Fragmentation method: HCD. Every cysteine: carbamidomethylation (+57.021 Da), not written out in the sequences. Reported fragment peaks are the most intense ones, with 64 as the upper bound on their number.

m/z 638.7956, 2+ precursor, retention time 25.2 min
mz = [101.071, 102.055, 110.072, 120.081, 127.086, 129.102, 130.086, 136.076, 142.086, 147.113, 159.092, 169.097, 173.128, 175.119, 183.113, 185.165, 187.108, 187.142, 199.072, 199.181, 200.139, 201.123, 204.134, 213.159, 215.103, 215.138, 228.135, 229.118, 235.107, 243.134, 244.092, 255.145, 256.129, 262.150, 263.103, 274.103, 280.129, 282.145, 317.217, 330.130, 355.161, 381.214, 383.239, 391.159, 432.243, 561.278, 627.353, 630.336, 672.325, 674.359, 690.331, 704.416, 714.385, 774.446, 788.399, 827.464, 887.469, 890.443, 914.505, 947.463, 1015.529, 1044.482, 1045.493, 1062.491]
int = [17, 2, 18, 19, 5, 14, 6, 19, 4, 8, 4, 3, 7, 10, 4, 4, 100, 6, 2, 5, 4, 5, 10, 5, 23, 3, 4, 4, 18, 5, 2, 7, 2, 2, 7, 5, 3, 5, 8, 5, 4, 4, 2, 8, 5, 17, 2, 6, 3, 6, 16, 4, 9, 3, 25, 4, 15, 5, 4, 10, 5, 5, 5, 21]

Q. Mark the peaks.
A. 147.113 [y1 +K], 204.134 [y2 +G], 317.217 [y3 +L], 432.243 [y4 +D], 561.278 [y5 +E], 690.331 [y6 +E], 890.443 [y8 +TV], 947.463 [y9 +G], 1062.491 [y10 +D], 215.103 [b2 +DV], 330.130 [b3 +D], 129.102 [y1-H2O], 130.086 [y1-NH3], 672.325 [y6-H2O], 1044.482 [y10-H2O], 187.108 [a2], 173.128 [int TV-CO], 183.113 [int TV-H2O], 201.123 [int TV], 229.118 [int VE], 274.103 [int DGT], 102.055 [imm(E)], 1045.493 [y10-H2O M+1]

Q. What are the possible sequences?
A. DVDGTVEEDLGK - confident, 99%

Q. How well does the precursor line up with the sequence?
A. Calculation gives m/z 638.7988, hence an error of -5.0 ppm.

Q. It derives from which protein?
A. Endoplasmin (HSP90B1, P14625), residues 26 to 37.

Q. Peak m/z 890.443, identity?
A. The ion y8 gives the peak at m/z 890.443; it corresponds to the last 8 residues (TVEEDLGK), charge 1+.

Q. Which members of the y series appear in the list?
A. y1, y2, y3, y4, y5, y6, y8, y9 and y10.